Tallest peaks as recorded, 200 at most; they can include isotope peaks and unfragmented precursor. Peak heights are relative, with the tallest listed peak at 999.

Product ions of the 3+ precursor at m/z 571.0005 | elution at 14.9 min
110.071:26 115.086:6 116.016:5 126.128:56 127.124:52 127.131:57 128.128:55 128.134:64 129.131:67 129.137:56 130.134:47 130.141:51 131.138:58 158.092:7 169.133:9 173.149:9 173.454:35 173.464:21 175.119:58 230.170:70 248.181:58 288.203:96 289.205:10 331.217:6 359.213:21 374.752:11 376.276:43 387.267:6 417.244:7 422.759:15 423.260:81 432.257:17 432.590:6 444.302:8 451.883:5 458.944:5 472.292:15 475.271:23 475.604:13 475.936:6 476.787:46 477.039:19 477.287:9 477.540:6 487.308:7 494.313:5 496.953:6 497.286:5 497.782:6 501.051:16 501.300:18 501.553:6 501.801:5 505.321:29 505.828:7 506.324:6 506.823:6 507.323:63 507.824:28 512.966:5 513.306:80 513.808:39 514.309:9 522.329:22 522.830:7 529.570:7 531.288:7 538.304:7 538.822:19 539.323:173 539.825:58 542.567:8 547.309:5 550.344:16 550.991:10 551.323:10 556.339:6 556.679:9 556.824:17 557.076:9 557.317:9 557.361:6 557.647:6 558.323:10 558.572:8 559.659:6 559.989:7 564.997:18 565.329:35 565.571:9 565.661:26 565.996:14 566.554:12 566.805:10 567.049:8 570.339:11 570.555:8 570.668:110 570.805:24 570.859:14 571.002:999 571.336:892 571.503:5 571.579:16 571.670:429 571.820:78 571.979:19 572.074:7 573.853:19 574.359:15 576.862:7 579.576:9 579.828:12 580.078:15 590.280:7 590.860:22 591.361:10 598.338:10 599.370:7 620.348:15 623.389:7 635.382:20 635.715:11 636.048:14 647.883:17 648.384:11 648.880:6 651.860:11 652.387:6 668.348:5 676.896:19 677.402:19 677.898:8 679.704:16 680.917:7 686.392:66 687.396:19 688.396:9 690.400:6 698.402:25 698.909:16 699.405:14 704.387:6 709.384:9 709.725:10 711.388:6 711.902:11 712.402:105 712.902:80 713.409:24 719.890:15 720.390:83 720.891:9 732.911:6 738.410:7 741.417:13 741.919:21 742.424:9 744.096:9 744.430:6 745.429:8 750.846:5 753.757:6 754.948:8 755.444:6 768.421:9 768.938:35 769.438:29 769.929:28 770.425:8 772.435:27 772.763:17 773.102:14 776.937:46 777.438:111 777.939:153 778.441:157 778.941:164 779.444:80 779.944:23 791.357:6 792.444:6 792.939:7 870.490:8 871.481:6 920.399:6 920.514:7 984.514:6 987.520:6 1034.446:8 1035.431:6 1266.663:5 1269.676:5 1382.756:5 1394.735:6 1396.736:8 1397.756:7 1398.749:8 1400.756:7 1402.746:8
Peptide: (+229.16)-EIVN(+0.98)K(+229.16)HNELR
ID confidence: 0.99
Mods: a TMT 6/10/11-plex tag on the N-terminus, deamidation on N4 and a TMT 6/10/11-plex tag on K5 | Elemental formula: C69[13C]8H129N19[15N]2O22 | Share of listed intensity explained: 58% | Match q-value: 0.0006
Peaks accounted for:
mz,ion
175.12,y1
288.20,y2
417.24,y3
531.29,y4
668.35,y5
513.31,y6^2
620.35,y8^2
676.90,y9^2
359.21,b1
472.29,b2
686.39,b4
522.33,b5^2
590.86,b6^2
647.88,b7^2
712.40,b8^2
768.94,b9^2
158.09,y1-NH3
331.22,a1
444.30,a2
565.00,precursor-H2O^3
565.33,precursor-NH3^3
571.00,precursor^3
738.41,K(+229.16)HNE internal
110.07,imm H
230.17,tag ion
126.13,reporter
127.12,reporter
127.13,reporter
128.13,reporter
128.13,reporter
129.13,reporter
129.14,reporter
130.13,reporter
130.14,reporter
131.14,reporter
289.21,y2 iso1
513.81,y6^2 iso1
514.31,y6^2 iso2
522.83,b5^2 iso1
565.66,precursor-NH3^3 iso1
566.00,precursor-NH3^3 iso2
571.34,precursor^3 iso1
571.67,precursor^3 iso2
591.36,b6^2 iso1
648.38,b7^2 iso1
648.88,b7^2 iso2
677.40,y9^2 iso1
677.90,y9^2 iso2
687.40,b4 iso1
688.40,b4 iso2
712.90,b8^2 iso1
713.41,b8^2 iso2
769.44,b9^2 iso1

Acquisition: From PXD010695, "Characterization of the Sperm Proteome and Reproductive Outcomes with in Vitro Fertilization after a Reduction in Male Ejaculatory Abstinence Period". Species: Homo sapiens. Conditions of this sample: material: sperm from semen; clinical group: normal. Digestion was done with trypsin. MS2 spectra: HCD, acquired on Orbitrap Fusion.